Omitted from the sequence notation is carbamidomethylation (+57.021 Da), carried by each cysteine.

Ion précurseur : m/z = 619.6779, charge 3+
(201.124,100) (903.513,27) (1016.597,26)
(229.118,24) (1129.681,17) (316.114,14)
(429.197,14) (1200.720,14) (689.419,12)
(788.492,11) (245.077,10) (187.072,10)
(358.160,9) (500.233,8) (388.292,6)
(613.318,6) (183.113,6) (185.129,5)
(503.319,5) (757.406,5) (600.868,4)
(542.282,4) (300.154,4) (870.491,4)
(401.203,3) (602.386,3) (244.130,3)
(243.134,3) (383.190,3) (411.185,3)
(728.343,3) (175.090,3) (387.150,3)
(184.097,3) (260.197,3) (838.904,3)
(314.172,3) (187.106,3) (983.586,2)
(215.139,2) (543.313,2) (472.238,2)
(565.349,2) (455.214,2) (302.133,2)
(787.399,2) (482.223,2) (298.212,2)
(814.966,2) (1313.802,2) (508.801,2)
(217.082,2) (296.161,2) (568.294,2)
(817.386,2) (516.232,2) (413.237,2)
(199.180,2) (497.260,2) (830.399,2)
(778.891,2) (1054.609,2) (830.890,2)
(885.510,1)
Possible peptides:
1. DLADELALIDVSVDKLK (99%)
Mods: none
Molecular formula: C82H141N19O29
Error: -1.3 ppm
Share of listed intensity explained: 83%
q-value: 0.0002
Neutral mass: 1856.012 Da
Order not shown by the fragments: D1-L2, D4-E5, L16-K17
Assignments:
  185.129 int(LA)
  187.072 int(AD)
  187.106 int(VS)
  201.124 a2
  215.139 int(EL-CO)
  217.082 int(DE-CO)
  229.118 b2
  243.134 int(EL)
  244.130 int(DK)
  245.077 int(DE)
  260.197 y2
  296.161 int(ELA-H2O)
  298.212 int(LAL)
  300.154 b3
  302.133 int(DVS)
  314.172 int(ELA)
  316.114 int(ADE)
  358.160 int(DEL)
  388.292 y3
  401.203 int(DVSV)
  413.237 int(ALID)
  429.197 int(LADE)
  503.319 y4
  508.801 y9++
  565.349 y10++
  600.868 y11++
  602.386 y5
  689.419 y6
  728.343 b7
  788.492 y7
  814.966 y15++
  885.510 y8-H2O
  903.513 y8
  1016.597 y9
  1129.681 y10
  1200.720 y11
  1313.802 y12

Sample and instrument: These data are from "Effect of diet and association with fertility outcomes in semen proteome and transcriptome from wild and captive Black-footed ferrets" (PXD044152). The sample comes from Mustela nigripes. Recorded for this sample: material: semen (pooled by diet group); method: C18 nanoLC 60 min, Orbitrap Exploris 480, data-dependent acquisition. Digested with trypsin.